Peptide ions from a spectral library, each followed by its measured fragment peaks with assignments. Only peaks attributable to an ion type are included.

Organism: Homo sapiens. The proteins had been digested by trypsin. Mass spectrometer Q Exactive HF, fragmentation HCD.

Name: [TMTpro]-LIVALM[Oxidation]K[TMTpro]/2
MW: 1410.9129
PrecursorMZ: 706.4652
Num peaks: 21
305.21 64 whole tag
390.30 30 a1
418.30 94 b1
451.32 52 y1
503.39 11 a2
531.38 64 b2
534.36 32 y2-CH4SO
598.35 10 y2
602.46 12 a3
630.45 47 b3
647.44 21 y3-CH4SO
674.47 100 precursor-CH4SO++
694.41 31 y3-NH3
701.49 46 b4
711.44 9 y3
718.48 33 y4-CH4SO
782.48 21 y4
814.58 26 b5
817.55 27 y5-CH4SO
881.55 11 y5
930.63 21 y6-CH4SO
Confidence in the match: 90%
Runners-up: [TMTpro]-ILVAIM[Oxidation]K[TMTpro] (confidence 10%)

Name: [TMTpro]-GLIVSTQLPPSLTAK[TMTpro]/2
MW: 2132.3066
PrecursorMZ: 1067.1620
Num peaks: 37
305.21 7 whole tag
362.24 8 b1
395.23 2 internal-LPPS
436.25 1 internal-QLPP
447.33 5 a2
451.32 23 y1
475.32 22 b2
496.28 2 internal-PPSLT
509.32 4 y7++
522.36 13 y2
560.41 5 a3
567.31 2 internal-PPSLTA
588.41 36 b3
623.41 15 y3
659.48 3 a4
687.47 31 b4
736.49 6 y4
756.50 2 b5-H2O
774.51 11 b5
805.51 1 y5-H2O
823.52 6 y5
857.55 5 b6-H2O
875.55 6 b6
920.58 12 y6
975.62 5 a7
985.60 12 b7-H2O
999.62 5 y7-H2O
1003.61 32 b7
1017.63 100 y7
1088.70 5 a8
1098.69 2 b8-H2O
1116.70 33 b8
1130.71 9 y8
1241.74 2 y9-NH3
1359.82 2 y10
1446.85 4 y11
1545.93 2 y12
Confidence in the match: 99%

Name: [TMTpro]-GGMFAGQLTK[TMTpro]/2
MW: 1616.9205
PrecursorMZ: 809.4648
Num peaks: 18
305.21 64 whole tag
362.24 13 b1
419.26 23 b2
451.32 100 y1
522.30 16 a3
550.30 39 b3
552.37 50 y2
665.45 30 y3
669.37 12 a4
697.37 42 b4
768.40 34 b5
825.42 18 b6
850.53 30 y5
921.57 23 y6
925.49 7 a7
953.48 54 b7
1066.56 29 b8
1068.63 14 y7
Confidence in the match: 99%

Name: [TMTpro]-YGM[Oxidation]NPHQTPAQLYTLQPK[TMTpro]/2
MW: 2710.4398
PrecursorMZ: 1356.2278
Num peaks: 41
297.16 3 internal-PAQ
305.21 5 whole tag
440.28 3 a1
451.32 9 y1
468.28 5 b1
525.30 3 b2
548.37 100 y2
608.34 2 b3-CH4SO
658.42 7 y3-H2O
659.41 13 y3-NH3
672.34 3 b3
676.43 8 y3
722.38 13 b4-CH4SO
758.38 2 a4
773.38 2 b11++
786.38 10 b4
789.52 5 y4
829.92 2 b12++
890.57 6 y5
911.45 1 b13++
952.97 2 b14-H2O++
956.49 6 b6-CH4SO
992.50 2 a6
1020.49 5 b6
1053.63 5 y6
1084.55 8 b7-CH4SO
1120.55 2 a7
1148.55 6 b7
1166.71 2 y7
1185.60 7 b8-CH4SO
1231.58 1 b8-H2O
1249.60 5 b8
1324.23 8 precursor-CH4SO++
1347.72 1 precursor-NH3++
1462.86 5 y10
1481.75 2 b11-CH4SO
1563.91 2 y11
1926.08 2 y14
1972.03 1 b15-CH4SO
2100.09 4 b16-CH4SO
2164.08 2 b16
Confidence in the match: 99%

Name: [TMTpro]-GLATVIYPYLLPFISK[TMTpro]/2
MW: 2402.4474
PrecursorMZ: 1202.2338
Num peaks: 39
136.08 5 Imm-Y
217.13 3 internal-PF-CO
233.13 6 internal-YP-CO
245.13 8 internal-PF
261.12 13 internal-YP
305.21 12 whole tag
358.21 4 internal-LPF
362.24 22 b1
374.21 19 internal-IYP
447.33 11 a2
451.32 34 y1
475.32 30 b2
487.29 7 internal-PYLL
518.36 4 a3
538.35 47 y2
546.36 38 b3
619.41 5 a4
629.39 10 b4-H2O
647.41 55 b4
651.44 22 y3
718.48 11 a5
728.46 24 b5-H2O
731.41 3 internal-PYLLPF
746.47 79 b5
798.50 4 y4
831.56 5 a6
859.56 91 b6
877.54 4 y5-H2O
895.56 100 y5
994.63 10 a7
1008.64 17 y6
1022.62 50 b7
1121.73 5 y7
1282.74 5 b9
1283.74 6 b9 iso1
1381.84 14 y9
1395.83 5 b10
1508.91 3 b11
1544.91 4 y10
Confidence in the match: 99%

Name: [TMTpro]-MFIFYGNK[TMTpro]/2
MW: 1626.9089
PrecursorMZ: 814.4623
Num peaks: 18
120.08 8 Imm-F
305.21 71 whole tag
408.26 27 a1
436.26 93 b1
451.32 81 y1
555.33 22 a2
565.36 19 y2
583.32 100 b2
622.39 52 y3
668.41 21 a3
696.41 67 b3
785.45 50 y4
843.48 48 b4
932.52 36 y5
978.55 10 a5
1006.54 18 b5
1045.60 12 y6
1192.67 12 y7
Confidence in the match: 99%